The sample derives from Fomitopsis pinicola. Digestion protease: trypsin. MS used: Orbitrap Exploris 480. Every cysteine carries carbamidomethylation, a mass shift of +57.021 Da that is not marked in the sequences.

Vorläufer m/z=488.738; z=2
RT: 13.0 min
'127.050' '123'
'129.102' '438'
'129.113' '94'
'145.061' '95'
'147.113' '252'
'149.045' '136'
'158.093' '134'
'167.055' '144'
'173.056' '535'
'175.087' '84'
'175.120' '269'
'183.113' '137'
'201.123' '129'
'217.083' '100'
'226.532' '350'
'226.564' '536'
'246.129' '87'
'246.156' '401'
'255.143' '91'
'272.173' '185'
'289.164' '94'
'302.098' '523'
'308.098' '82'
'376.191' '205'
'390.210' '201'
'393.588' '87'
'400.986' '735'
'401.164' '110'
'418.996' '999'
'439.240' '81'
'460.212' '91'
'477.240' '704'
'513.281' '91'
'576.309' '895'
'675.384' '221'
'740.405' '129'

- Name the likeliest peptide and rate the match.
  GDEVVTSGGR (0.99)

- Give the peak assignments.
  175.120 y1 | 289.164 y3 | 376.191 y4 | 477.240 y5 | 576.309 y6 | 675.384 y7 | 173.056 b2 | 302.098 b3 | 401.164 b4 | 158.093 y1-NH3 | 460.212 y5-NH3 | 145.061 a2 | 183.113 internal-VT-H2O | 201.123 internal-VT | 129.113 Imm-R